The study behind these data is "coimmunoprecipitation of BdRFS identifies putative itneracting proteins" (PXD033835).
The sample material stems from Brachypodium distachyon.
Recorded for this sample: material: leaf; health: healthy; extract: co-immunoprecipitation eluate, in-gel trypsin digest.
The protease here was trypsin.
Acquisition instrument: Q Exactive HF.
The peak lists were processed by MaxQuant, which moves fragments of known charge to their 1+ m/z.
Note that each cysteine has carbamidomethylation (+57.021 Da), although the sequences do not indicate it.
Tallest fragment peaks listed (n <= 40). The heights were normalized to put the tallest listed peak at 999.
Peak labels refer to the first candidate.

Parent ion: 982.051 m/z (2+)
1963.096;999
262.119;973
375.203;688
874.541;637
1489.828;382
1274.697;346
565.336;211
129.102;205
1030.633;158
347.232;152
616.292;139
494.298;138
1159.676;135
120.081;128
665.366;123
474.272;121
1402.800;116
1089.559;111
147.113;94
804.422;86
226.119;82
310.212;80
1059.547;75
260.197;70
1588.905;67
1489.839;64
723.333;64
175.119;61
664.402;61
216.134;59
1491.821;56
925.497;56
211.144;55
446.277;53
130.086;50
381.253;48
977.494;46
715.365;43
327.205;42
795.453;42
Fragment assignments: 120.081: immonium F | 129.102: y1-18 | 130.086: y1-17 | 147.113: y1 | 211.144: internal-PL | 216.134: internal-SK | 260.197: y2 | 262.119: b2 | 310.212: internal-VPL | 327.205: internal-NIV | 347.232: y3 | 375.203: b3 | 381.253: internal-PLVA | 446.277: a4 | 474.272: b4 | 494.298: y4 | 565.336: y5 | 664.402: y6 | 804.422: b7 | 874.541: y8 | 1030.633: y10 | 1089.559: b10 | 1159.676: y11 | 1274.697: y12 | 1402.800: y13 | 1489.828: y14 | 1588.905: y15 | 1963.096: prec
Assignment: FNIVSKDEGVPLVAFSLK (prob. 99%)
Theoretical neutral mass: 1962.0826 Da
Bond coverage: 14 of 17
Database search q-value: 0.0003
Order not shown by the fragments: F1-N2, G9-V10, P11-L12